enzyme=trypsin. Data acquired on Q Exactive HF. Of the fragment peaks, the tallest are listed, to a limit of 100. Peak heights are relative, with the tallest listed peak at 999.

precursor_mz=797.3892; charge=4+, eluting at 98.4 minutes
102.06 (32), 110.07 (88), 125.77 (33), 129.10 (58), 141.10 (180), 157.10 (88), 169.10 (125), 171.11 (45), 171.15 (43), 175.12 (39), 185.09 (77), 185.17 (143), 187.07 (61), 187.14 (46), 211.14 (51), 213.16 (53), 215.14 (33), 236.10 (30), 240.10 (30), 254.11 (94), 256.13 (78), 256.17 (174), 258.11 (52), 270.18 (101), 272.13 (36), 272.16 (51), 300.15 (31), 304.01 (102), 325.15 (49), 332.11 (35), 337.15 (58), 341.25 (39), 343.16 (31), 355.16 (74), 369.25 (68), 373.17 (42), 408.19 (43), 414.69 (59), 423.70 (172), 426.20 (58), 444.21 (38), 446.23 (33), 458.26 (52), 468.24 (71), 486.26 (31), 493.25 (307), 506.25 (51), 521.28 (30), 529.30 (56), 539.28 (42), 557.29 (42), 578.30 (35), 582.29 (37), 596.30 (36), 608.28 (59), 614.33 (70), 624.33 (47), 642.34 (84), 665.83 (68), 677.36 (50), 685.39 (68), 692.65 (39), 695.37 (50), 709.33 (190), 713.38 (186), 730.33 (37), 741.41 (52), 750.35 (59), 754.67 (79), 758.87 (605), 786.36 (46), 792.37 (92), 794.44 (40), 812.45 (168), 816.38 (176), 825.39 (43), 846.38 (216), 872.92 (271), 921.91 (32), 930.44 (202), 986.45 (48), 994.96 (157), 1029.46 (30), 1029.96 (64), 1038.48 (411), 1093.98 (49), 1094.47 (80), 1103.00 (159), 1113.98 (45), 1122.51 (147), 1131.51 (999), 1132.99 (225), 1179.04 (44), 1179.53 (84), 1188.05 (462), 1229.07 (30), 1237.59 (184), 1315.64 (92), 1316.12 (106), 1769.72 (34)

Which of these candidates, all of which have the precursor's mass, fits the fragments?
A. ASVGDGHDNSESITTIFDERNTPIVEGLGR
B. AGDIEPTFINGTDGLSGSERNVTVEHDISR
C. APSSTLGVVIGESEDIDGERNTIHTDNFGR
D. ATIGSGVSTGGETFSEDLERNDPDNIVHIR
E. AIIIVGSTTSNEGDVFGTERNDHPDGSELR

C, peptide APSSTLGVVIGESEDIDGERNTIHTDNFGR.

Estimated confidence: almost certain
Labelled peaks:
102.06 → Imm-E
110.07 → Imm-H
129.10 → internal GV-CO
141.10 → a2
157.10 → internal GV
169.10 → b2
171.11 → internal LG
175.12 → y1
185.09 → internal PS
185.17 → internal VI-CO
187.07 → internal GE
187.14 → internal TL-CO
213.16 → internal VI
215.14 → internal TL
254.11 → internal PSS-H2O
256.13 → b3
256.17 → internal GVV
270.18 → internal LGV
272.13 → internal PSS
272.16 → internal TLG
300.15 → internal IGE
325.15 → b4-H2O
332.11 → internal SED
343.16 → b4
369.25 → internal LGVV
373.17 → internal PSST
414.69 → y7-H2O^2
423.70 → y7^2
426.20 → b5-H2O
444.21 → b5
486.26 → internal PSSTL
493.25 → y4
506.25 → y13^3
529.30 → a6
539.28 → b6-H2O
557.29 → b6
582.29 → y15^3
596.30 → b7-H2O
608.28 → y5
665.83 → y11^2
685.39 → a8
692.65 → y18^3
695.37 → b8-H2O
709.33 → y6
713.38 → b8
750.35 → y13-NH3^2
754.67 → y20^3
758.87 → y13^2
792.37 → y21^3
794.44 → b9-H2O
812.45 → b9
816.38 → y14^2
825.39 → y22^3
846.38 → y7
872.92 → y15^2
930.44 → y16^2
986.45 → y17-NH3^2
994.96 → y17^2
1029.46 → y18-H2O^2
1029.96 → y18-NH3^2
1038.48 → y18^2
1103.00 → y19^2
1122.51 → y20-H2O^2
1131.51 → y20^2
1179.04 → y21-H2O^2
1179.53 → y21-NH3^2
1188.05 → y21^2
1229.07 → y22-NH3^2
1237.59 → y22^2
1315.64 → y24^2